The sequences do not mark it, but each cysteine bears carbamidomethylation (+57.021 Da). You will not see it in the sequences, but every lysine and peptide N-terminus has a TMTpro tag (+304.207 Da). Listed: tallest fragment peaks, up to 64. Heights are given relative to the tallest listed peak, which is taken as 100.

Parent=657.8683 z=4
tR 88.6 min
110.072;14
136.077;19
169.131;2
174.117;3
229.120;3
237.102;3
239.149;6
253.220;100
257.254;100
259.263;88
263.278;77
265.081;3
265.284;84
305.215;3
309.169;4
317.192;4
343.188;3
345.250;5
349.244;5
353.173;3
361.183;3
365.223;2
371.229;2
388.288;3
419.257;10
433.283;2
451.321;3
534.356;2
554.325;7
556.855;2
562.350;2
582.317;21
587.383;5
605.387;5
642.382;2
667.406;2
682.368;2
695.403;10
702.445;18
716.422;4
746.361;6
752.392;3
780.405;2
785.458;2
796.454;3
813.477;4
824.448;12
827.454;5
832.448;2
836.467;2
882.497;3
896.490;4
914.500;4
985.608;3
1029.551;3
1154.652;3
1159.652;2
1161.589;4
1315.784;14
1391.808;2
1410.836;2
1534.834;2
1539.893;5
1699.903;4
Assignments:
451.321	y1
534.356	y2
605.387	y3
702.445	y4
419.257	b1
582.317	b2
695.403	b3
824.448	b4
1410.836	b7
1539.893	b8
1699.903	b9
587.383	y3-H2O
813.477	y5-NH3
554.325	a2
667.406	a3
796.454	a4
136.077	imm Y
305.215	cleaved tag
Potential peptides:
1) NYLEPGKECVQPAT[Dehydrated]K, probable
PTMs: dehydration on T14; Calculated mass: 2627.4563 Da; Backbone bonds with an ion: 11 of 14; Observed mass: 2627.444 Da

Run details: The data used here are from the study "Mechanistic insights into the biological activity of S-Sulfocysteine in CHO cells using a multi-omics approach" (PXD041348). Material from Cricetulus griseus was analysed. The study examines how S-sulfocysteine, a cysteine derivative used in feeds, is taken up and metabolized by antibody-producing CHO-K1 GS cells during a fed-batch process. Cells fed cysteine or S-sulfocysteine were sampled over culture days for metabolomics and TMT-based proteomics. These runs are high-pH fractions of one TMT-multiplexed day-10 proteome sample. Conditions of this sample: run type: fraction series; strain: CHO-K1 GS; material: cells; extract: tryptic peptides, high pH reversed-phase fraction; fraction: fraction 3. Protease: trypsin. Instrument: timsTOF Pro.